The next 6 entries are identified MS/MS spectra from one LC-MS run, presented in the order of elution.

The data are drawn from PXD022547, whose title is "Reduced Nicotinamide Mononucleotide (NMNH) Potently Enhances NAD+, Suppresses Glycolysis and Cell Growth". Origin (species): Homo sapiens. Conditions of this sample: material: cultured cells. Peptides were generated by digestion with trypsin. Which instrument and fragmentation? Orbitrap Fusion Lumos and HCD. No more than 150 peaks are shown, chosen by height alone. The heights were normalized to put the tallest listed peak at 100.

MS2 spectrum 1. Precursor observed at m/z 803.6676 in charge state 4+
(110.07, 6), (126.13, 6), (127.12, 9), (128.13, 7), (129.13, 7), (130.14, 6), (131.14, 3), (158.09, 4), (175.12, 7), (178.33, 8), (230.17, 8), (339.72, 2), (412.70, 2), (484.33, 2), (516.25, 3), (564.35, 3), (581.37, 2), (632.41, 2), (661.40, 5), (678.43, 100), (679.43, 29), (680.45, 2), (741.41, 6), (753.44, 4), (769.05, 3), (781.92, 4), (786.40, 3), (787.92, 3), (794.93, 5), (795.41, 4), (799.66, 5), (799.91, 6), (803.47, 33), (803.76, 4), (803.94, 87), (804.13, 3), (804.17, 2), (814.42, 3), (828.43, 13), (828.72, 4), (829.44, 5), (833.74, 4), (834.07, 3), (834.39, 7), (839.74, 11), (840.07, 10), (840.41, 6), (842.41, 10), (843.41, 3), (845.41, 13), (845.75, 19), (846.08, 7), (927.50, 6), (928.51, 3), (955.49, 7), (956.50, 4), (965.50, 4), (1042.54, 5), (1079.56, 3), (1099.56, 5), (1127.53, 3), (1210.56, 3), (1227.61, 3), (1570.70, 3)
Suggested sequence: NASSRPASAISGQNNNHSGNK[+229.1629]PDPPPVLR, 90%
Marked peaks: y1 175.12 | y4 484.33 | y5 581.37 | y6 678.43 | y6++ 339.72 | y12++ 753.44 | b5 516.25 | b9 842.41 | b10 955.49 | b11 1042.54 | b12 1099.56 | b13 1227.61 | b23+++ 845.41 | y5-NH3 564.35 | y6-NH3 661.40 | y15-NH3++ 927.50 | b9-H2O++ 412.70 | b13-NH3 1210.56 | a2 158.09 | a9 814.42 | imm. H 110.07 | whole tag 230.17 | tag reporter 126.13 | tag reporter 127.12 | tag reporter 128.13 | tag reporter 129.13 | tag reporter 130.14 | tag reporter 131.14 | y6 isotope 679.43 | b9 isotope 843.41 | b23+++ isotope 845.75 | b23+++ 2nd isotope 846.08 | b10 isotope 956.50

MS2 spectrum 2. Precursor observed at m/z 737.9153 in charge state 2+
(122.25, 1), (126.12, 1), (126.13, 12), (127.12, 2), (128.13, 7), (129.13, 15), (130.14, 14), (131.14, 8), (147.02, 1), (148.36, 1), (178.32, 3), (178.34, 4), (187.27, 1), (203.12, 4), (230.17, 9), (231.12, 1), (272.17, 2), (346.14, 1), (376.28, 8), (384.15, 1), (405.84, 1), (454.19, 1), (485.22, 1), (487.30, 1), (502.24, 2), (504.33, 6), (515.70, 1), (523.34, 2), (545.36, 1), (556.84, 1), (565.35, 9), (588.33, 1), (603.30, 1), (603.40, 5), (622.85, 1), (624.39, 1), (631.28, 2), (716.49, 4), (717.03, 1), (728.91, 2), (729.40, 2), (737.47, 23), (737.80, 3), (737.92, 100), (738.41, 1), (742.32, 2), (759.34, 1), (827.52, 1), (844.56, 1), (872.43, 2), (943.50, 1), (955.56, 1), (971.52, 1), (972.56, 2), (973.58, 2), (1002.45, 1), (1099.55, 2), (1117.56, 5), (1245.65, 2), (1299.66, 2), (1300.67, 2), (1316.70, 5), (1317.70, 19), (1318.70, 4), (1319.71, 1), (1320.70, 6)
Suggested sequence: MVDREQLVQK[+229.1629], 99%
Marked peaks: y1 376.28 | y2 504.33 | y3 603.40 | y4 716.49 | y6 973.58 | y6++ 487.30 | y7++ 565.35 | y8++ 622.85 | b2 231.12 | b3 346.14 | b4 502.24 | b5 631.28 | b6 759.34 | b7 872.43 | b9 1099.55 | y5-NH3 827.52 | y7-NH3++ 556.84 | b4-NH3 485.22 | b6-NH3 742.32 | a2 203.12 | p-H2O++ 728.91 | p-NH3++ 729.40 | p++ 737.92 | whole tag 230.17 | tag reporter 126.12 | tag reporter 126.13 | tag reporter 127.12 | tag reporter 128.13 | tag reporter 129.13 | tag reporter 130.14 | tag reporter 131.14

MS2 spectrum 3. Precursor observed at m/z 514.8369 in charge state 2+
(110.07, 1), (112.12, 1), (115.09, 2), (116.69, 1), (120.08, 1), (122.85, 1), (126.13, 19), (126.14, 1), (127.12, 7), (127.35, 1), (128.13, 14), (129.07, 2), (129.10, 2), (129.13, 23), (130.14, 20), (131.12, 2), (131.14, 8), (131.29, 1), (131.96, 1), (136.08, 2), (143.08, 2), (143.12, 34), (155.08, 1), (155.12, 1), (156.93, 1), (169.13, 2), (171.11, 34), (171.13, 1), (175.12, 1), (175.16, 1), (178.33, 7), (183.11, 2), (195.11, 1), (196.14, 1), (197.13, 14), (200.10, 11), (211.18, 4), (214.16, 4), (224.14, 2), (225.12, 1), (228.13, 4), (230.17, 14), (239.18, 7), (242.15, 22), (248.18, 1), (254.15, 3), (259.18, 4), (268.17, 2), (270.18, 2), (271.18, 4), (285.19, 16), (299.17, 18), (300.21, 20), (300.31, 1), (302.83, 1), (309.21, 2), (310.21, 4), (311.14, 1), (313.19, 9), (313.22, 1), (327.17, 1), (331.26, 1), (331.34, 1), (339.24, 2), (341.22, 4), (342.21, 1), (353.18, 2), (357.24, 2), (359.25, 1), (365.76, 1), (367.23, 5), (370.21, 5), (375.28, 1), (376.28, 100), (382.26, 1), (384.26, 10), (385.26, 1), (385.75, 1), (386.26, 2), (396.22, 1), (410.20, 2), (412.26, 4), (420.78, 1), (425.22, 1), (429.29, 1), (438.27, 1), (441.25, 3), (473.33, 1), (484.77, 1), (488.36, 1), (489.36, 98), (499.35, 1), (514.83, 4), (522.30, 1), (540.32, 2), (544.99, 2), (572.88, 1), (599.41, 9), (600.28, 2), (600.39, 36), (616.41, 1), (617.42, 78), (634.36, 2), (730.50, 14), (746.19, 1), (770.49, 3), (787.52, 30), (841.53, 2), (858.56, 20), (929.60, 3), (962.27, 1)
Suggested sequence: VAAGLQIK[+229.1629], 99%
Marked peaks: y1 376.28 | y2 489.36 | y3 617.42 | y4 730.50 | y4++ 365.76 | y5 787.52 | y6 858.56 | y7 929.60 | b2 171.11 | b3 242.15 | b4 299.17 | b5 412.26 | b6 540.32 | y1-NH3 359.25 | y3-H2O 599.41 | y3-NH3 600.39 | y4-NH3++ 357.24 | y5-NH3 770.49 | y5-NH3++ 385.75 | y6-NH3 841.53 | b3-H2O 224.14 | b6-H2O 522.30 | a2 143.12 | a3 214.16 | a4 271.18 | a5 384.26 | int. AA-CO 115.09 | int. AG 129.07 | int. AA 143.08 | int. AAG 200.10 | int. AAGL 313.19 | int. AGLQ 370.21 | whole tag 230.17 | tag reporter 126.13 | tag reporter 126.14 | tag reporter 127.12 | tag reporter 128.13 | tag reporter 129.13 | tag reporter 130.14 | tag reporter 131.14 | a5 isotope 385.26

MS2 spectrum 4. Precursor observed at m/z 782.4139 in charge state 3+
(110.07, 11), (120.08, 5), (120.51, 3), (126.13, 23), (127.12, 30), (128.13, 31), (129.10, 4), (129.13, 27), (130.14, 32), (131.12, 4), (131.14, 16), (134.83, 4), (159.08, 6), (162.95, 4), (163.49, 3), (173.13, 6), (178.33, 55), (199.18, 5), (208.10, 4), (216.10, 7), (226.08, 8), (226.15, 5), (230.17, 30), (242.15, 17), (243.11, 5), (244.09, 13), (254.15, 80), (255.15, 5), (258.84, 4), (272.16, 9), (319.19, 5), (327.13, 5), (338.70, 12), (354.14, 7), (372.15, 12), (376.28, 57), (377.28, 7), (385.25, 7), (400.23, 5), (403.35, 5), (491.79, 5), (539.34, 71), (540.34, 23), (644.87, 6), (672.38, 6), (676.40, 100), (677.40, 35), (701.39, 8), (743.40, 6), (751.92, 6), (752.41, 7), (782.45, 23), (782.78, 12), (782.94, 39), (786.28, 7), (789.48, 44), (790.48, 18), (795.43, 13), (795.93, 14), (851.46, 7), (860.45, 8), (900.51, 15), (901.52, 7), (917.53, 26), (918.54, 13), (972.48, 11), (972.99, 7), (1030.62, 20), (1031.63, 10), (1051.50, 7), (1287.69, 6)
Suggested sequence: ASLLQNESTNEQLQIHYK[+229.1629], 99%
Marked peaks: y1 376.28 | y2 539.34 | y3 676.40 | y3++ 338.70 | y4 789.48 | y5 917.53 | y6 1030.62 | y9++ 701.39 | y10++ 751.92 | y11++ 795.43 | b2 159.08 | b3 272.16 | b4 385.25 | y5-NH3 900.51 | y10-NH3++ 743.40 | y14-NH3++ 972.48 | b3-H2O 254.15 | int. TN 216.10 | int. NE-H2O 226.08 | int. LQ 242.15 | int. QN 243.11 | int. NE 244.09 | int. QNE-H2O 354.14 | int. QNE 372.15 | imm. H 110.07 | whole tag 230.17 | tag reporter 126.13 | tag reporter 127.12 | tag reporter 128.13 | tag reporter 129.13 | tag reporter 130.14 | tag reporter 131.14 | b3-H2O isotope 255.15 | y1 isotope 377.28 | y2 isotope 540.34 | y3 isotope 677.40 | y4 isotope 790.48 | y11++ isotope 795.93 | y5-NH3 isotope 901.52 | y6 isotope 1031.63

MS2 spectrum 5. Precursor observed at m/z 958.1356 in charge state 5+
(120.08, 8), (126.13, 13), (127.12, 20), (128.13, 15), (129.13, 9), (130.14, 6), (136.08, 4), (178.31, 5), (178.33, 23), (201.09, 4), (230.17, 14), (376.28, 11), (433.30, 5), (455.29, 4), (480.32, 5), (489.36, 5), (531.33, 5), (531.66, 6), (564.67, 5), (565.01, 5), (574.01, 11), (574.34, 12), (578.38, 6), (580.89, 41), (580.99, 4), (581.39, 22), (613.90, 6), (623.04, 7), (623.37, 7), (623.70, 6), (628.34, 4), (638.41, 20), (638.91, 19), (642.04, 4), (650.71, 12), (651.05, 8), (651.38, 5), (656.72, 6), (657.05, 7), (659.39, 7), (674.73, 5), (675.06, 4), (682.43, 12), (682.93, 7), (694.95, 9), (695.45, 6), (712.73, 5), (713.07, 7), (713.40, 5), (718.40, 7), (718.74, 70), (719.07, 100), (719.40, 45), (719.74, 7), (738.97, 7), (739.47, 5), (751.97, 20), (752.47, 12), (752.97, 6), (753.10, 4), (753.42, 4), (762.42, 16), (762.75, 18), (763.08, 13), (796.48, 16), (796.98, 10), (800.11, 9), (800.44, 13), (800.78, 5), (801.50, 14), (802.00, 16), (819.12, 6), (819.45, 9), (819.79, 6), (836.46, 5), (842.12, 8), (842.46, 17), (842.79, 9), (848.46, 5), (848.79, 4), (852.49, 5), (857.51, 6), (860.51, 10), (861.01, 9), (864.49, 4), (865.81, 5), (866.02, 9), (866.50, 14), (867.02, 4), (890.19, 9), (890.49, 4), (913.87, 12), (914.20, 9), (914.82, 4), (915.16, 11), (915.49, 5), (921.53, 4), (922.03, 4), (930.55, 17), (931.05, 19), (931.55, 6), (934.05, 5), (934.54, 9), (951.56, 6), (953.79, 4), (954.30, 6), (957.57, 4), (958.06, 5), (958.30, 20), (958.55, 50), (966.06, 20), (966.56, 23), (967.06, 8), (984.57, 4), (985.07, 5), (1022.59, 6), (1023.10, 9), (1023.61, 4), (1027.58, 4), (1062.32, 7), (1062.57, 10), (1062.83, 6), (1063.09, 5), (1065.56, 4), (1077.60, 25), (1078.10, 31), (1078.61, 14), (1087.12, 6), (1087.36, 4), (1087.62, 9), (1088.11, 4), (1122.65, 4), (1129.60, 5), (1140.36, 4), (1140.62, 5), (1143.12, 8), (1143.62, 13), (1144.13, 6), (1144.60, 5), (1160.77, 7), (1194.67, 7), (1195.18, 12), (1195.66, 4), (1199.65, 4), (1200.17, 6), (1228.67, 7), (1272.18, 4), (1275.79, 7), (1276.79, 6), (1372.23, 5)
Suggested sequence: [+229.1629]-TIGTK[+229.1629]PVAHIDQFTADMLGSAELAEEVNLN[+0.9840]GSGK[+229.1629]LLK[+229.1629] at M+1, 90%
Marked peaks: y1 376.28 | y2 489.36 | y7 1160.77 | y7++ 580.89 | y8 1275.79 | y8++ 638.41 | y9++ 694.95 | y10++ 751.97 | y11++ 801.50 | y12++ 866.02 | y13++ 930.55 | y14++ 966.06 | y15++ 1022.59 | y16++ 1087.12 | y17++ 1122.65 | y19++ 1194.67 | y26+++ 1065.56 | b5++ 480.32 | b7++ 578.38 | b8++ 613.90 | b9++ 682.43 | b9+++ 455.29 | b10++ 738.97 | b11++ 796.48 | b11+++ 531.33 | b12++ 860.51 | b12+++ 574.01 | b13++ 934.05 | b13+++ 623.04 | b14++ 984.57 | b14+++ 656.72 | b16++ 1077.60 | b16+++ 718.74 | b17++ 1143.12 | b17+++ 762.42 | b18++ 1199.65 | b18+++ 800.11 | b19+++ 819.12 | b22+++ 914.82 | y12-NH3++ 857.51 | int. AE 201.09 | imm. F 120.08 | whole tag 230.17 | tag reporter 126.13 | tag reporter 127.12 | tag reporter 128.13 | tag reporter 129.13 | tag reporter 130.14 | b11+++ isotope 531.66 | b12+++ isotope 574.34 | y7++ isotope 581.39 | b13+++ isotope 623.37 | b13+++ 2nd isotope 623.70 | y8++ isotope 638.91 | b14+++ isotope 657.05 | b9++ isotope 682.93 | y9++ isotope 695.45 | b16+++ isotope 719.07 | b16+++ 2nd isotope 719.40 | b16+++ 3rd isotope 719.74 | b10++ isotope 739.47 | y10++ isotope 752.47 | y10++ 2nd isotope 752.97 | b17+++ isotope 762.75 | b17+++ 2nd isotope 763.08 | b11++ isotope 796.98 | b18+++ isotope 800.44 | b18+++ 2nd isotope 800.78 | y11++ isotope 802.00 | b19+++ isotope 819.45 | b19+++ 2nd isotope 819.79 | b12++ isotope 861.01 | y13++ isotope 931.05 | y13++ 2nd isotope 931.55 | b13++ isotope 934.54 | y14++ isotope 966.56 | y14++ 2nd isotope 967.06 | b14++ isotope 985.07 | b16++ isotope 1078.10 | b16++ 2nd isotope 1078.61 | y16++ isotope 1087.62 | y16++ 2nd isotope 1088.11 | b17++ isotope 1143.62 | b17++ 2nd isotope 1144.13 | y19++ isotope 1195.18 | y8 isotope 1276.79

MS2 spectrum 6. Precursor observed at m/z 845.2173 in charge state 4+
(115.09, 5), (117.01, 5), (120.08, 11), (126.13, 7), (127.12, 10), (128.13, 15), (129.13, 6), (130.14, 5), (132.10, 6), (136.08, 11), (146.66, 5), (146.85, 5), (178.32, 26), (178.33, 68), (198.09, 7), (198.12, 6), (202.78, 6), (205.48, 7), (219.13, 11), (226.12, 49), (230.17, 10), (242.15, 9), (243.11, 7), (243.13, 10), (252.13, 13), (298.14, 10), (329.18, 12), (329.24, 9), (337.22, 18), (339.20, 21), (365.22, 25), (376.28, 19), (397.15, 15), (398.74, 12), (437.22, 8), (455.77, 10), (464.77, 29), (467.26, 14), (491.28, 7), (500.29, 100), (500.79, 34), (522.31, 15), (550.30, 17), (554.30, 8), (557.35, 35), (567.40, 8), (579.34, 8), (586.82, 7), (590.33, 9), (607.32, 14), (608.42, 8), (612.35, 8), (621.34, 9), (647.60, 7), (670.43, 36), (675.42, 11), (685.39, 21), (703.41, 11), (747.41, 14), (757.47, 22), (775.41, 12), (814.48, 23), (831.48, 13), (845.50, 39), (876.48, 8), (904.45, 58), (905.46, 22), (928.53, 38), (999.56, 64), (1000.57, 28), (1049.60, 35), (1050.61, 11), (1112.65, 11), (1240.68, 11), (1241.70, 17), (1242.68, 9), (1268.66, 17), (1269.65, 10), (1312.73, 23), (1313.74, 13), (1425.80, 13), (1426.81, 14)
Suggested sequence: [+229.1629]-VLDLSGNALEALPPGQGLGPAEPPGLPQLQSL, 90%
Marked peaks: y1 132.10 | y2 219.13 | y6 685.39 | y10 1049.60 | b1 329.24 | b3 557.35 | b4 670.43 | b5 757.47 | b6 814.48 | b7 928.53 | b8 999.56 | b9 1112.65 | b10 1241.70 | b11 1312.73 | b12 1425.80 | y3-H2O 329.18 | int. GPA 226.12 | int. GNA 243.11 | int. PPG 252.13 | int. PAE 298.14 | int. LPQ 339.20 | int. LPPG 365.22 | int. PPGQG 437.22 | int. PQLQ 467.26 | int. PPGQGL 550.30 | int. PQLQS 554.30 | int. PPGLPQ 590.33 | whole tag 230.17 | tag reporter 126.13 | tag reporter 127.12 | tag reporter 128.13 | tag reporter 129.13 | tag reporter 130.14 | b8 isotope 1000.57 | y10 isotope 1050.61 | b11 isotope 1313.74 | b12 isotope 1426.81